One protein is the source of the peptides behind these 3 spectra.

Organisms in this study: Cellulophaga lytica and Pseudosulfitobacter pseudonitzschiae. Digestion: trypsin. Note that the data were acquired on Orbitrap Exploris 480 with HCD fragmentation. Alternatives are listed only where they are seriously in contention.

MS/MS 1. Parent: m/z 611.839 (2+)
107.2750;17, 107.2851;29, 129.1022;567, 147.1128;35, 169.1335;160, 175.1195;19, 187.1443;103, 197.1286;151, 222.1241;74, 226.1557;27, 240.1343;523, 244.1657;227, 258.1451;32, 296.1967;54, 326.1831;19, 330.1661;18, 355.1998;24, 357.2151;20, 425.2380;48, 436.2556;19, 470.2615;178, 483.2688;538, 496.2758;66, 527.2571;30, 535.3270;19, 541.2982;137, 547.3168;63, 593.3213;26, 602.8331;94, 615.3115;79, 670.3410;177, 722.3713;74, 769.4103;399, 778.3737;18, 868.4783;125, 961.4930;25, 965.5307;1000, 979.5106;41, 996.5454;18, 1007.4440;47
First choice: EKPVVEAPEPK (99%)
Ions assigned: 965.5307 (y9), 129.1022 (y1-H2O), 483.2688 (y9(2+)), 240.1343 (b2-H2O), 769.4103 (y7), 244.1657 (y2), 470.2615 (y4), 670.3410 (y6), 169.1335 (int PV-CO), 197.1286 (int PV), 541.2982 (y5), 868.4783 (y8), 602.8331 (prec-H2O(2+)), 496.2758 (int PVVEA), 547.3168 (y10(2+)), 296.1967 (int PVV), 425.2380 (int PVVE), 979.5106 (b9), 147.1128 (y1), 258.1451 (b2), 226.1557 (y2-H2O), 961.4930 (b9-H2O), 355.1998 (b3), 535.3270 (b5-H2O), 436.2556 (b4-H2O)

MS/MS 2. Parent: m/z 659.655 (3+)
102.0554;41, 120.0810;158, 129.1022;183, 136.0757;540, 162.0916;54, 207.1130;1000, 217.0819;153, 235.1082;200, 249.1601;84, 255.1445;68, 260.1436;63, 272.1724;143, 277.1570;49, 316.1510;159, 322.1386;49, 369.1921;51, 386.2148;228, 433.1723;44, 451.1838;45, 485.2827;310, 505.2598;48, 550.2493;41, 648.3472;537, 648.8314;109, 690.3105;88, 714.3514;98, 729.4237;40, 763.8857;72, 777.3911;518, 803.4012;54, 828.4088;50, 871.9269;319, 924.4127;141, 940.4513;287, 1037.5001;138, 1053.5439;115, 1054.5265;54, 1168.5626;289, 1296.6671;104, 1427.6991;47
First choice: SFSEVMKDLYEYVNPR (99%)
Ions assigned: 207.1130 (a2), 136.0757 (imm(Y)), 648.3472 (y5), 777.3911 (y6), 871.9269 (y14(2+)), 485.2827 (y4), 1168.5626 (y9), 940.4513 (y7), 386.2148 (y3), 235.1082 (b2), 316.1510 (int SEV), 120.0810 (imm(F)), 217.0819 (int SE), 272.1724 (y2), 924.4127 (b8), 1037.5001 (b9), 1053.5439 (y8), 648.8314 (y10(2+)), 1296.6671 (y10), 714.3514 (y11(2+)), 249.1601 (int LY-CO), 763.8857 (y12(2+)), 255.1445 (y2-NH3), 260.1436 (int MK), 369.1921 (y3-NH3), 828.4088 (y13(2+)), 277.1570 (int LY), 322.1386 (b3), 1427.6991 (y11), 451.1838 (b4), 433.1723 (b4-H2O), 550.2493 (b5), 102.0554 (imm(E))

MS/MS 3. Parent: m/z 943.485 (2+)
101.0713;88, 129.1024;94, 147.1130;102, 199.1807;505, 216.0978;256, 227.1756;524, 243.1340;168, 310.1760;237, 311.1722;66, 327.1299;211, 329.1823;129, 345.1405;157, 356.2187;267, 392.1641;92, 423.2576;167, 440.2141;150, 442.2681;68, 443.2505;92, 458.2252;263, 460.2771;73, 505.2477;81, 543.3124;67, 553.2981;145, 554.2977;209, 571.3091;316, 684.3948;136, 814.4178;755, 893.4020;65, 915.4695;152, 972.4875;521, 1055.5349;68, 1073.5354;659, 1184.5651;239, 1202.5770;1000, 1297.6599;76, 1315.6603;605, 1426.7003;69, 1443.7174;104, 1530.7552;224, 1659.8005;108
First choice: ILESQIETGTPYMLYK (99%)
Ions assigned: 1202.5770 (y10), 814.4178 (y6), 1073.5354 (y9), 1315.6603 (y11), 227.1756 (b2), 972.4875 (y8), 199.1807 (a2), 571.3091 (b5), 356.2187 (b3), 458.2252 (int LESQ), 216.0978 (int SQ), 1184.5651 (y10-H2O), 310.1760 (y2), 1530.7552 (y13), 327.1299 (int ESQ-H2O), 554.2977 (y4), 243.1340 (int LE), 423.2576 (y3), 345.1405 (int ESQ), 915.4695 (y7), 553.2981 (b5-H2O), 684.3948 (b6), 329.1823 (int SQI), 1659.8005 (y14), 1443.7174 (y12), 147.1130 (y1), 129.1024 (y1-H2O), 392.1641 (int PYM), 443.2505 (b4), 101.0713 (imm(Q)), 505.2477 (int PYML), 1297.6599 (y11-H2O), 1426.7003 (y12-NH3), 1055.5349 (b10-NH3), 543.3124 (a5), 311.1722 (int SQI-H2O)

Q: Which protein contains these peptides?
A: Ribonucleoside-diphosphate reductase (Celly_1670, F0RAT8, Cellulophaga lytica).

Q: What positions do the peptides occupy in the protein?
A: SFSEVMKDLYEYVNPR (92-107), ILESQIETGTPYMLYK (392-407), EKPVVEAPEPK (760-770).

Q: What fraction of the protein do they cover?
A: 5% coverage, from 43 of 825 residues.